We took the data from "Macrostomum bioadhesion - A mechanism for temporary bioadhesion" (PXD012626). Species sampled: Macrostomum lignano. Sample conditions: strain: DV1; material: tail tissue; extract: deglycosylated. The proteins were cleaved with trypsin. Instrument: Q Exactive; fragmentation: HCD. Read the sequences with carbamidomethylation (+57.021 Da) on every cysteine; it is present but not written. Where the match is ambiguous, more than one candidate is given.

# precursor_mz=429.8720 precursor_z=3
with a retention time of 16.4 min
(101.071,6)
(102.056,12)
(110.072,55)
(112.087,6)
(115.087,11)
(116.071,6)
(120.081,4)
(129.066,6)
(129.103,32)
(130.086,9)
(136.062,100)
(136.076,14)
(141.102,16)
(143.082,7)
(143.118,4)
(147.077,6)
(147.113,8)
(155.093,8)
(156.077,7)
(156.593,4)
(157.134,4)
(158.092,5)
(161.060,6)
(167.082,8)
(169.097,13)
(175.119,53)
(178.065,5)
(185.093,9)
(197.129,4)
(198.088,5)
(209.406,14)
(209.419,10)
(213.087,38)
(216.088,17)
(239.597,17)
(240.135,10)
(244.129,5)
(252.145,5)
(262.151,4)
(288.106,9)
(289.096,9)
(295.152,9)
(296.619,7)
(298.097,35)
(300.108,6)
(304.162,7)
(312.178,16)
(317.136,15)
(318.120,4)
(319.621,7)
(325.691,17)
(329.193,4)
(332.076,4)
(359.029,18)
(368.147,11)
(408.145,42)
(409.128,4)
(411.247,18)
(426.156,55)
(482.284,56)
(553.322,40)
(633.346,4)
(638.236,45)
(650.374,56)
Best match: HCQPDPAAVHR (prob. 99%)
Mods: only the fixed ones
Formula: C53H82N20O16S
Calculated monoisotopic mass: 1286.5938 Da
Precursor neutral mass: 1286.594 Da
Stretches of unproven order: H1-C2, P4-D5
What each peak is:
- y4, 482.284
- y6, 650.374
- Imm-H, 110.072
- b3, 426.156
- y1, 175.119
- b5, 638.236
- b3-18, 408.145
- y5, 553.322
- int PD, 213.087
- b2, 298.097
- y3, 411.247
- y6^2, 325.691
- int PA-28, 141.102
- y2, 312.178
- int PA, 169.097
- int AA-28, 115.087
- b6^2, 368.147
- int PAA, 240.135
- y2-17, 295.152
- int PD-28, 185.093
- int CQ, 289.096
- int AA, 143.082
- b5^2, 319.621
- Imm-Q, 101.071
- Imm-R-17, 112.087
- y1-17, 158.092
- y6-17, 633.346
- b3-17, 409.128
- y2^2, 156.593